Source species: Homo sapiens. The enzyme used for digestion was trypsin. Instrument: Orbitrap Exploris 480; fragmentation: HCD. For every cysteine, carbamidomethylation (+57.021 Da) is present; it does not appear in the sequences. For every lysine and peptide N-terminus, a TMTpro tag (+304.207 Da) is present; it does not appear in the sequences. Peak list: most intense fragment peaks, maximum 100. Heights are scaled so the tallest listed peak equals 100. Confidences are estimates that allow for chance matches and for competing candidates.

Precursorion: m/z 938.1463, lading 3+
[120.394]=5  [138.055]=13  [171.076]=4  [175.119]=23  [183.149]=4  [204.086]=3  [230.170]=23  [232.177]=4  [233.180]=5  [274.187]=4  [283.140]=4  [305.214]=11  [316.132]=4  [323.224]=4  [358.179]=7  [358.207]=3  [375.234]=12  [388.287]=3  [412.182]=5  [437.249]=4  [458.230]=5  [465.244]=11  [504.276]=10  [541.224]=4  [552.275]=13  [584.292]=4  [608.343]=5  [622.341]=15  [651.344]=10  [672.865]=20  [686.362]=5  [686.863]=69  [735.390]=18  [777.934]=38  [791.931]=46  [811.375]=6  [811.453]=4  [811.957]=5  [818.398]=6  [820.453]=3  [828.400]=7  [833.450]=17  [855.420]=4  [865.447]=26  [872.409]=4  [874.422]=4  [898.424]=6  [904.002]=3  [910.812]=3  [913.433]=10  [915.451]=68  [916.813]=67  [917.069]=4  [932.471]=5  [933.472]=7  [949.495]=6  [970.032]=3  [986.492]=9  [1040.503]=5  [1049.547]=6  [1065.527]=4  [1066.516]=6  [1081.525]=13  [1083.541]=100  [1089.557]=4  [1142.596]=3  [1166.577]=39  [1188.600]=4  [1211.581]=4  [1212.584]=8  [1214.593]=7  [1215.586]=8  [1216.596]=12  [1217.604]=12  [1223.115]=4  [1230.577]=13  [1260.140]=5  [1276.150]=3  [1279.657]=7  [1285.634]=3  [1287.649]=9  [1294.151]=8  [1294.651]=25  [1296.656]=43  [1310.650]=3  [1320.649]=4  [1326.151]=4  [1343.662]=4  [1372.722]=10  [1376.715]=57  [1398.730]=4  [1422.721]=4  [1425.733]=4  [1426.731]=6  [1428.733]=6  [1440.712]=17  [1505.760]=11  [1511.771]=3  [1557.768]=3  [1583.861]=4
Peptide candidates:
1) CSVCKEPIM(ox)PAPGQEETVR (prob. 99%)
Elemental formula: C106[13C]14H200N28[15N]4O38S3; Mass error: -1.6 ppm; Cleavages seen: 16 of 18; Precursor neutral mass: 2811.417 Da
Fragment ions: 175.119 -> y1 | 274.187 -> y2 | 375.234 -> y3 | 504.276 -> y4 | 818.398 -> y7 | 915.451 -> y8 | 458.230 -> y8++ | 986.492 -> y9 | 1083.541 -> y10 | 1230.577 -> y11 | 1343.662 -> y12 | 1440.712 -> y13 | 465.244 -> b1 | 552.275 -> b2 | 651.344 -> b3 | 811.375 -> b4 | 622.341 -> b5++ | 1372.722 -> b6 | 686.863 -> b6++ | 735.390 -> b7++ | 791.931 -> b8++ | 865.447 -> b9++ | 949.495 -> b11++ | 358.207 -> y3-NH3 | 898.424 -> y8-NH3 | 1065.527 -> y10-H2O | 1066.516 -> y10-NH3 | 1166.577 -> y11-CH4SO | 1279.657 -> y12-CH4SO | 1376.715 -> y13-CH4SO | 1505.760 -> y14-CH4SO | 1310.650 -> b18-H2O++ | 437.249 -> a1 | 916.813 -> precursor-CH4SO+++ | 932.471 -> precursor-NH3+++ | 283.140 -> int PGQ | 316.132 -> int M(ox)PA | 358.179 -> int PIM(ox) | 412.182 -> int PGQE | 541.224 -> int PGQEE | 305.214 -> whole tag